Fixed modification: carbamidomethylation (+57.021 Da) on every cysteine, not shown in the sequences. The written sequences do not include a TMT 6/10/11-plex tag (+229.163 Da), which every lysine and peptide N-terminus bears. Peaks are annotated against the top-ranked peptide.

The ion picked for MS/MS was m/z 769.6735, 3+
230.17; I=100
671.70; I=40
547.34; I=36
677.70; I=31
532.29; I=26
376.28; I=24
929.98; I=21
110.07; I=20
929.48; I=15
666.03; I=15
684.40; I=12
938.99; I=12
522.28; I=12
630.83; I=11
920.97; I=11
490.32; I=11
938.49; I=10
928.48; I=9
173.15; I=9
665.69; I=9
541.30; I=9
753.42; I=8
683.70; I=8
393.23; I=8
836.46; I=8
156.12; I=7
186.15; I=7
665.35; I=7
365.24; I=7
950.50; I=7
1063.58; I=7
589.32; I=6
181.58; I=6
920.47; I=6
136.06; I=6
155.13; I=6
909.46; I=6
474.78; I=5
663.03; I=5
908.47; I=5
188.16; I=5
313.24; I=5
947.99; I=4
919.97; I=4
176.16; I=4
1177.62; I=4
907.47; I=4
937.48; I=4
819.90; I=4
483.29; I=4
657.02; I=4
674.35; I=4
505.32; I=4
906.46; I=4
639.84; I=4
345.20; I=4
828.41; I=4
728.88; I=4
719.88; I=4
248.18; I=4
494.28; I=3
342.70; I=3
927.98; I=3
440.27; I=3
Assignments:
ion	m/z
y1	376.28
y2	490.32
y3	547.34
y4	684.40
y4++	342.70
b1	393.23
b2	522.28
b3++	440.27
y5-H3PO4	753.42
b4-H3PO4++	474.78
b5-H3PO4	1063.58
b5-H3PO4++	532.29
b6-H3PO4	1177.62
b6-H3PO4++	589.32
a1	365.24
a2	494.28
H immonium	110.07
whole tag	230.17
Possible peptides:
  YEKS[Phospho]DNT[Phospho]S[Phospho]HGNK, 99%
Explained intensity: 45%
Backbone bonds with an ion: 7 of 11
Source protein: RNA-binding protein, putative (PF3D7_1004400, Q8IJZ3)
Position in protein: 31-42
Protein's organism: Plasmodium falciparum
Observed mass: 2305.999 Da
Order not shown by the fragments: S4-S8

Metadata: Taxon: Plasmodium falciparum 3D7. Digest: trypsin. For these measurements the instrument was Orbitrap Eclipse and fragmentation was done by HCD.